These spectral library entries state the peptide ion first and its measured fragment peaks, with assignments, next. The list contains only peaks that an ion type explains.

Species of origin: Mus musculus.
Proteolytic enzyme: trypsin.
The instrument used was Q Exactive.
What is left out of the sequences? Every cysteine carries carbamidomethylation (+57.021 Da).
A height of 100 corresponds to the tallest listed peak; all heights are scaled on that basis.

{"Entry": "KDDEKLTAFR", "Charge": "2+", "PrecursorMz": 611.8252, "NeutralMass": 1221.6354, "peak_list": [[175.120, 23, "y1"], [494.272, 35, "y4"], [603.316, 32, "precursor-NH3(2+)"], [607.354, 28, "y5"], [735.456, 33, "y6"], [864.499, 38, "y7"], [979.525, 80, "y8"], [1094.552, 100, "y9"]]}
Confidence in the match: very strong, 99%

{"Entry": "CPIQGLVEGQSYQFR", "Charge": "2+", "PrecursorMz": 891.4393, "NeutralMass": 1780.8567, "peak_list": [[133.043, 5, "a1"], [175.119, 4, "y1"], [230.096, 5, "a2"], [240.081, 4, "b2-H2O"], [258.090, 13, "b2"], [299.172, 8, "int. IQG"], [339.203, 8, "int. PIQ"], [353.164, 8, "b3-H2O"], [371.175, 100, "b3"], [499.233, 22, "b4"], [539.228, 8, "b5-NH3"], [556.257, 7, "b5"], [669.339, 5, "b6"], [700.341, 15, "y5"], [882.930, 7, "precursor-NH3(2+)"], [885.423, 52, "y7"], [1014.465, 52, "y8"], [1113.533, 73, "y9"], [1226.617, 21, "y10"], [1283.642, 90, "y11"], [1284.643, 93, "y11 M+1"], [1394.677, 21, "y12-NH3"], [1411.698, 54, "y12"], [1524.780, 18, "y13"]]}
Confidence in the match: very strong, 99%

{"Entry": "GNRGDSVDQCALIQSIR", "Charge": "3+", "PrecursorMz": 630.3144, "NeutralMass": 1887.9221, "peak_list": [[175.119, 20, "y1"], [375.234, 18, "y3"], [503.293, 60, "y4"], [616.376, 100, "y5"], [686.324, 33, "b7"], [729.462, 85, "y6"], [800.498, 75, "y7"], [801.348, 63, "b8"], [929.406, 19, "b9"], [960.526, 60, "y8"]]}
Confidence in the match: very strong, 99%

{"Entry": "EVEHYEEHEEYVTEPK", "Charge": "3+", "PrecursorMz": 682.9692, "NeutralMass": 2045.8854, "peak_list": [[136.076, 9, "immonium Y"], [147.113, 12, "y1"], [201.124, 35, "a2"], [226.156, 19, "y2-H2O"], [244.166, 100, "y2"], [249.099, 16, "int. EH-H2O"], [267.110, 11, "int. EH"], [355.198, 12, "y3-H2O"], [474.258, 16, "y4"], [477.211, 17, "b4-H2O"], [518.214, 12, "b8-H2O(2+)"], [527.219, 9, "b8(2+)"], [559.215, 13, "int. EHYE"], [566.270, 11, "y9(2+)"], [573.326, 9, "y5"], [582.733, 14, "b9-H2O(2+)"], [647.256, 37, "b10-H2O(2+)"], [656.261, 22, "b10(2+)"], [658.286, 10, "b5"], [676.967, 18, "precursor-H2O(3+)"], [728.789, 21, "b11-H2O(2+)"], [736.389, 21, "y6"], [737.792, 16, "b11(2+)"], [738.292, 16, "b11(2+) M+1"], [769.316, 13, "b6-H2O"], [776.845, 10, "y12(2+)"], [777.344, 14, "y12(2+) M+1"], [787.329, 12, "b6"], [865.434, 17, "y7"], [898.360, 15, "b7-H2O"], [916.368, 23, "b7"], [994.473, 18, "y8"]]}
Confidence in the match: very strong, 99%

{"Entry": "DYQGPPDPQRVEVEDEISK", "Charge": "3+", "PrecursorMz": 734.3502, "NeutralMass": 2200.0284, "peak_list": [[136.076, 15, "immonium Y"], [147.113, 9, "y1"], [186.087, 7, "int. QG"], [234.145, 36, "y2"], [251.102, 100, "a2"], [279.097, 18, "b2"], [310.139, 19, "int. PPD"], [347.228, 11, "y3"], [407.155, 11, "b3"], [464.176, 8, "b4"], [476.271, 12, "y4"], [591.298, 6, "y5"], [714.869, 84, "y12(2+)"], [720.340, 9, "y6"], [819.407, 8, "y7"], [820.909, 24, "y14(2+)"], [869.435, 48, "y15(2+)"], [869.937, 58, "y15(2+) M+1"], [889.436, 10, "y16-NH3(2+)"], [897.946, 69, "y16(2+)"], [953.465, 30, "y17-NH3(2+)"], [961.976, 9, "y17(2+)"], [1428.734, 9, "y12"], [1429.739, 10, "y12 M+1"]]}
Confidence in the match: very strong, 99%